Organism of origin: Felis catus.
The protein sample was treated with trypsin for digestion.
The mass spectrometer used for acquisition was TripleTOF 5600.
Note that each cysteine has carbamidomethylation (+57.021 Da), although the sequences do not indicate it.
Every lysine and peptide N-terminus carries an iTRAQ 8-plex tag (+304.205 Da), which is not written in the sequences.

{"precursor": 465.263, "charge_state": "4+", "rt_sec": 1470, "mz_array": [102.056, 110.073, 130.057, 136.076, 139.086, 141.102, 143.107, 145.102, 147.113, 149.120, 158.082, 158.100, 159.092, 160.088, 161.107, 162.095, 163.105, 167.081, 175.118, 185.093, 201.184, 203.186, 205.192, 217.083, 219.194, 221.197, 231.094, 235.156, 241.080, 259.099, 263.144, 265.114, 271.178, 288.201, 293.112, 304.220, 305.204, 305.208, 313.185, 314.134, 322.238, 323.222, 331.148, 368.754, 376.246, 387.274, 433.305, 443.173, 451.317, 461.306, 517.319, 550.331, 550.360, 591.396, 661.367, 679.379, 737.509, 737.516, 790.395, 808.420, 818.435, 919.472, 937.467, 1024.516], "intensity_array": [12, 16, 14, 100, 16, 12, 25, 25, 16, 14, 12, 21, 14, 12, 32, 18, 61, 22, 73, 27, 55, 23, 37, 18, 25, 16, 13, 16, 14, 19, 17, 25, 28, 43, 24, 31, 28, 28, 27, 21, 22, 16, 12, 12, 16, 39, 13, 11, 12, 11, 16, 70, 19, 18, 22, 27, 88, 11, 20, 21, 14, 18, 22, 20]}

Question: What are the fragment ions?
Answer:
175.118 y1 +R
288.201 y2 +I
387.274 y3 +V
550.331 y4 +Y
679.379 y5 +E
808.420 y6 +E
937.467 y7 +E
737.516 b1 +K
461.306 b3²⁺ +PS
271.178 y2-NH3
661.367 y5-H2O
790.395 y6-H2O
517.319 b4-NH3²⁺
314.134 internal-PSE
102.056 Imm-E
136.076 Imm-Y

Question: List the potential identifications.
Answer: KPSEEEYVIR 99%

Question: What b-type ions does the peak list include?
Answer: b1 and b3.

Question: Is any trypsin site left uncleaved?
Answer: None.

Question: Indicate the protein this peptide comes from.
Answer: Rac/Cdc42 guanine nucleotide exchange factor 6 (ARHGEF6, A0ABI7WG41), residues 637 to 646.